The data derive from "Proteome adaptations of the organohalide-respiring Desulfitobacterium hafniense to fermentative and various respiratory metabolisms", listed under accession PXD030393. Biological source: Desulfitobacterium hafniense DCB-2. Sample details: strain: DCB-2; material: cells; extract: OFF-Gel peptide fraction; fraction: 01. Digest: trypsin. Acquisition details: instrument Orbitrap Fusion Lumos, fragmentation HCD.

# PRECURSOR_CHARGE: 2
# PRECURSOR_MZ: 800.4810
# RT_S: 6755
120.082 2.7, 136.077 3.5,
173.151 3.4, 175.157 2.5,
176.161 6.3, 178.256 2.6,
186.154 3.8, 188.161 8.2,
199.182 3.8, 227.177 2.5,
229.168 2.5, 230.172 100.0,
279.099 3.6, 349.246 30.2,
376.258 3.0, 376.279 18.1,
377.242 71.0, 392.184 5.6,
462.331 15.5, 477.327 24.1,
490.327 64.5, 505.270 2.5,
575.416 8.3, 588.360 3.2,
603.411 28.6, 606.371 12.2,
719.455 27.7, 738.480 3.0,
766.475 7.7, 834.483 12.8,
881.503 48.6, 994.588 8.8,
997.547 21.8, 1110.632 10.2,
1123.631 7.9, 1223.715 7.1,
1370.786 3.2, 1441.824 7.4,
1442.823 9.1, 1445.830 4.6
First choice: [TMT6plex]-FLIYDLETK[TMT6plex] - near certain, 99%
Formula: C71[13C]8H124N12[15N]2O20
Mass error: +9.3 ppm
Matched intensity: 91%
Bond coverage: 8 of 8
From protein: Dinitrogenase iron-molybdenum cofactor biosynthesis protein (Dhaf_1982, B8FRA7)
Protein's organism: Desulfitobacterium hafniense
Measured neutral mass: 1598.947 Da
Specificity: one end was not made by the enzyme
Explained peaks: {"376.279": "y1 +K[TMT6plex]", "477.327": "y2 +T", "606.371": "y3 +E", "719.455": "y4 +L", "834.483": "y5 +D", "997.547": "y6 +Y", "1110.632": "y7 +I", "1223.715": "y8 +L", "377.242": "b1 +[TMT6plex]-F", "490.327": "b2 +L", "603.411": "b3 +I", "766.475": "b4 +Y", "881.503": "b5 +D", "994.588": "b6 +L", "1123.631": "b7 +E", "588.360": "y3-H2O", "349.246": "a1", "462.331": "a2", "575.416": "a3", "738.480": "a4", "199.182": "int. LI-CO", "227.177": "int. LI", "279.099": "int. YD", "392.184": "int. IYD", "505.270": "int. LIYD", "120.082": "Imm-F", "136.077": "Imm-Y", "230.172": "whole tag"}